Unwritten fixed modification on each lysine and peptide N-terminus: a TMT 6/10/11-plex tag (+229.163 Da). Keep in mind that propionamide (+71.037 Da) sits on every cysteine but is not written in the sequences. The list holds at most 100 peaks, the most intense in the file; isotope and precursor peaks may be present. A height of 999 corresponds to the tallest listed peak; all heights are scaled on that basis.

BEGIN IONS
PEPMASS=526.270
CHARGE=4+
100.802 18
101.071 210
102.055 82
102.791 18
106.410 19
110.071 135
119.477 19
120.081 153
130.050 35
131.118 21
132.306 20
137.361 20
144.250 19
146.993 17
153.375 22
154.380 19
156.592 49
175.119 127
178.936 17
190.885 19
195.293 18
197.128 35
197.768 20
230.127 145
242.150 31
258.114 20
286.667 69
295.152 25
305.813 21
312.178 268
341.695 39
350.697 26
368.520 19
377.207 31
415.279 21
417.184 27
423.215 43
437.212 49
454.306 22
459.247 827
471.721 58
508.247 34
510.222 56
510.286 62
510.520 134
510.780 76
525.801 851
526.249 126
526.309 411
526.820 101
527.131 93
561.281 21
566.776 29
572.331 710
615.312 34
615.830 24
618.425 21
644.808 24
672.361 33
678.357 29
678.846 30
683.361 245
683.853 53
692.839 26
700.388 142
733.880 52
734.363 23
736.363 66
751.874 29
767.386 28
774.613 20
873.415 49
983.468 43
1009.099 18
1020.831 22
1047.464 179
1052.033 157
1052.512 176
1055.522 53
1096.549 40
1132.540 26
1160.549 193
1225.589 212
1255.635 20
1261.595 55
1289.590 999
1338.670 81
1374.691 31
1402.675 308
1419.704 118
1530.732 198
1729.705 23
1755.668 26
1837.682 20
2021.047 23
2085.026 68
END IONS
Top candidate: M(+15.99)MLDHCLELQLFHR 75%; else MM(+15.99)LDHCLELQLFHR 25%
The site of the modification is ambiguous.
Neutral mass: 2101.051 Da
Peak identities for the leading candidate: y1 = 175.12 | y2 = 312.18 | y2^2 = 156.59 | y3 = 459.25 | y3^2 = 230.13 | y4 = 572.33 | y4^2 = 286.67 | y5 = 700.39 | y5^2 = 350.70 | y10^2 = 683.85 | b1 = 377.21 | b2 = 508.25 | b4 = 736.36 | b5 = 873.42 | b5^2 = 437.21 | b6 = 1047.46 | b7 = 1160.55 | b8 = 1289.59 | b9 = 1402.68 | b10 = 1530.73 | y2-NH3 = 295.15 | y5-NH3 = 683.36 | b4-CH4SO = 672.36 | b6-CH4SO = 983.47 | b7-CH4SO = 1096.55 | b8-CH4SO = 1225.59 | b9-CH4SO = 1338.67 | b9-H2O^2 = 692.84 | a8 = 1261.60 | internal LQ = 242.15 | internal CLE = 417.18 | imm. Q = 101.07 | imm. E = 102.06 | imm. H = 110.07 | imm. F = 120.08

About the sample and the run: This sample is of Mus musculus origin. The study asks how loss of fatty acid 2-hydroxylase (FA2H), the cause of spastic paraplegia 35, changes the protein make-up of central nervous system myelin. Brain myelin from wild-type and FA2H knockout mice aged 6, 13 and 17 months was compared by TMT-labelled quantitative proteomics. Conditions of this sample: material: brain myelin; mixed conditions: wild type and FA2H knockout at 6, 13 and 17 months. Digested with trypsin. What were the spectra measured on? LTQ Orbitrap Velos. Peaks come from MaxQuant's processed lists, in which most multiply charged fragments are given as 1+.